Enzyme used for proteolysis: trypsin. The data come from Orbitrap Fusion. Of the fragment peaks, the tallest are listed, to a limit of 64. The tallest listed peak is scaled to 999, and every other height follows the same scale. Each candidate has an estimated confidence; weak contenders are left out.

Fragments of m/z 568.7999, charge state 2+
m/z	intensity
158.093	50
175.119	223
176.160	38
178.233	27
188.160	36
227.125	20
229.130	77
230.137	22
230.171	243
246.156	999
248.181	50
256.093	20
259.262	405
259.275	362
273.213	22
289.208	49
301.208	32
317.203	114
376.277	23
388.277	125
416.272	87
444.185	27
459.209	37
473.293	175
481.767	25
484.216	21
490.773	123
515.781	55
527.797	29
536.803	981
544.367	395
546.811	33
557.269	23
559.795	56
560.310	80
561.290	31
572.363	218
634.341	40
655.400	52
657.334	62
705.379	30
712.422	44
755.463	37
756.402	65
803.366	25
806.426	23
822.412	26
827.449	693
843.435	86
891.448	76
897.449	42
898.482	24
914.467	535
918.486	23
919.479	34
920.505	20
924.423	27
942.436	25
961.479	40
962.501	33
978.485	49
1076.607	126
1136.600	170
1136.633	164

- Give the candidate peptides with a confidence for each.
  (tmt)-SVGVM(ox)GDAR
Match confidence: 99%
Lower-ranked matches: none in contention

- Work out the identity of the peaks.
  158.09	y1-NH3
175.12	y1
229.13	y2-NH3
230.17	tag ion
246.16	y2
289.21	a1
317.20	b1
388.28	a2
416.27	b2
473.29	b3
536.80	precursor-CH4SO^2
544.37	a4
559.80	precursor-H2O^2
572.36	b4
655.40	b5-CH4SO
657.33	y7-CH4SO
712.42	b6-CH4SO
756.40	y8-CH4SO
827.45	b7-CH4SO
891.45	b7
898.48	b8-CH4SO
1136.60	precursor

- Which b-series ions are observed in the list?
  b1, b2, b3, b4 and b7.

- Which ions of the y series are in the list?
  y1 and y2.

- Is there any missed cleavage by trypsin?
  Zero.

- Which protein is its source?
  GMP synthase [glutamine-hydrolyzing] (guaA, P29727), residues 444 to 452.